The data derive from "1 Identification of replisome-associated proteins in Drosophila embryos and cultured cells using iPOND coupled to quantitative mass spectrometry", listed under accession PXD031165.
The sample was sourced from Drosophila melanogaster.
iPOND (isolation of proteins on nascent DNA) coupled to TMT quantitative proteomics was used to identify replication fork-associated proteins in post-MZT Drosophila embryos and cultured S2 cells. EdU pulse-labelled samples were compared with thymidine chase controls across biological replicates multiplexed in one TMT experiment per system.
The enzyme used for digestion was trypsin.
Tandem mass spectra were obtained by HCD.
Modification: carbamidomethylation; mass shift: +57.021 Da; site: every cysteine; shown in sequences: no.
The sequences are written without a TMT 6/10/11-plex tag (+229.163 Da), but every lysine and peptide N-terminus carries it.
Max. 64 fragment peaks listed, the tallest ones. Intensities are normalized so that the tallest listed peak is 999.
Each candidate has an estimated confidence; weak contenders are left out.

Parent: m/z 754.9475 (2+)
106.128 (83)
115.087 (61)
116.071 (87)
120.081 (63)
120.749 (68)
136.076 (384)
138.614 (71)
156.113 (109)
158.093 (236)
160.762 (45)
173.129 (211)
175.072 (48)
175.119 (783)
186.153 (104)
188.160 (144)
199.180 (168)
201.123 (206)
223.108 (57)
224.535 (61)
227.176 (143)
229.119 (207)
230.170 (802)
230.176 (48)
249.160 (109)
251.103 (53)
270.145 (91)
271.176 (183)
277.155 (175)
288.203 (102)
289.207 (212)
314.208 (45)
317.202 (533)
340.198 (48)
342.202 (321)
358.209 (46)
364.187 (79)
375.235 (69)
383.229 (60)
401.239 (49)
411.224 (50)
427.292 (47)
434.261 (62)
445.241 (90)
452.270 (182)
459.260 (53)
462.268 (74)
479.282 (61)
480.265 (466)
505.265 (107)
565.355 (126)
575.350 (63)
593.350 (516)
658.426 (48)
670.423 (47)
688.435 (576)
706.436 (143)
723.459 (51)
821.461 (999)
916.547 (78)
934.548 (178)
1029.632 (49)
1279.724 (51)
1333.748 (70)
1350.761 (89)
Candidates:
1. SYLLDLLSSIR (99%)
PTMs: only the fixed ones | Monoisotopic mass: 1507.8813 Da | Mass error: -0.6 ppm | Backbone bonds with an ion: 10 of 10 | Precursor neutral mass: 1507.880 Da | Order taken from the database: none
Matched peaks:
  136.08 Imm-Y
  158.09 y1-17
  173.13 int. LS-28
  175.07 int. SS
  175.12 y1
  199.18 int. LL-28
  201.12 int. LS
  227.18 int. LL
  229.12 int. LD
  230.17 cleaved tag
  249.16 int. YL-28
  271.18 y2-17
  277.16 int. YL
  288.20 y2
  289.21 a1
  314.21 int. LLS
  317.20 b1
  342.20 int. LLD
  358.21 y3-17
  375.24 y3
  401.24 int. LLSS
  445.24 y4-17
  452.27 a2
  462.27 y4
  480.27 b2
  505.27 int. YLLD
  565.36 a3
  575.35 y5
  593.35 b3
  670.42 y6-18
  688.44 y6
  706.44 b4
  821.46 b5
  916.55 y8
  934.55 b6
  1029.63 y9